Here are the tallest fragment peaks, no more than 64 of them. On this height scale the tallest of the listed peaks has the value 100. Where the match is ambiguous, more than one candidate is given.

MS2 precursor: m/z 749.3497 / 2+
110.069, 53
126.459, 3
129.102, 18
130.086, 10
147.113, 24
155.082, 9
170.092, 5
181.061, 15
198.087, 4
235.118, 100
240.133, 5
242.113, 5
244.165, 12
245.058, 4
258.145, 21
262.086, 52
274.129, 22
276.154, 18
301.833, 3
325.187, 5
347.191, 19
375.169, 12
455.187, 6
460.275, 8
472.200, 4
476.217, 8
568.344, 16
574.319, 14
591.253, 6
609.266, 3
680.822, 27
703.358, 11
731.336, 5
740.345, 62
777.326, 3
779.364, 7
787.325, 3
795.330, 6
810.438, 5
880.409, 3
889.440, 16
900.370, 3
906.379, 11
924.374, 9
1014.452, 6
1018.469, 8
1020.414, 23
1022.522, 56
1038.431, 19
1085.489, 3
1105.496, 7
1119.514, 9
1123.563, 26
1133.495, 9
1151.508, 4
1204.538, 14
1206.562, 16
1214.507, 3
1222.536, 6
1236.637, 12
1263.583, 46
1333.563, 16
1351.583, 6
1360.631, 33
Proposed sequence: HPGSTEWENLAEK (confidence 0.99)
Modifications: none
Chemical formula: C65H96N18O23
Monoisotopic mass: 1496.6896 Da
Cleavages seen: 12 of 12
Order not shown by the fragments: none
Annotation:
imm. H	110.07
y1-18	129.10
y1-17	130.09
y1	147.11
internal-PG	155.08
b2	235.12
internal-PGS	242.11
y2-18	258.15
b3-18	274.13
y2	276.15
y3	347.19
y4	460.28
internal-PGSTE	472.20
y5	574.32
b6-18	591.25
b6	609.27
y12^2	680.82
y6	703.36
p-18^2	740.35
b7-18	777.33
b7	795.33
y7	889.44
b8-18	906.38
b8	924.37
y8	1018.47
b9-18	1020.41
b9	1038.43
y9	1119.51
b10-18	1133.50
b10	1151.51
b11-18	1204.54
y10	1206.56
b11	1222.54
y11	1263.58
b12-18	1333.56
b12	1351.58
y12	1360.63

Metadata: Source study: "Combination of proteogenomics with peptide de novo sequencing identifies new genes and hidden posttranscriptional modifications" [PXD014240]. The origin of the sample is Sordaria macrospora. Conditions of this sample: strain: R19027 (wild type); genotype: wild type; genome: PRJNA391581; material: mycelium; time: 7 days; medium: BMM liquid medium; method: trypsin digestion, pH 8. Digestion was done with trypsin.